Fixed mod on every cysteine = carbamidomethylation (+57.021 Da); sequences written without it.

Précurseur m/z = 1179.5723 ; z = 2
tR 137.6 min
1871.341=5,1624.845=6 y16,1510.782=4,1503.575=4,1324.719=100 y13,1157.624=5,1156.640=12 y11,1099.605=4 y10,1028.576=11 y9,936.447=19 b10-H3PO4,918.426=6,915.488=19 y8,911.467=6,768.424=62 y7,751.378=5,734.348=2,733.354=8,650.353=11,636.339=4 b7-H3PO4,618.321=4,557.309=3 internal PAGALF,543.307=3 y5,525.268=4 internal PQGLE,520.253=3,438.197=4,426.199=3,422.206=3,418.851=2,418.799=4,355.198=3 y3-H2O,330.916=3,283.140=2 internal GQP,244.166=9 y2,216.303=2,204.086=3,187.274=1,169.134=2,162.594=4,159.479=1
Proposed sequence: ELAGS(+79.97)PVDGQPAGALFPQGLEPK (prob. 90%)
Formula: C102H161N26O36P; Theoretical neutral mass: 2357.1304 Da; Matched intensity: 73%; Cleavages seen: 9 of 22; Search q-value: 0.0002; Measured neutral mass: 2357.130 Da; Order taken from the database: E1-V7, D8-Q10, P11-A12, P17-Q18, G19-E21, P22-K23

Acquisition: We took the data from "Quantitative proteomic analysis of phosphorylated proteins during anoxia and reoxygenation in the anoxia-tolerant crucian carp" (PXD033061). Taxonomy: Carassius carassius. Conditions of this sample: material: brain; extract: phosphopeptides (TiO2 enrichment). Protein cleavage by trypsin. The spectra were recorded on Q Exactive.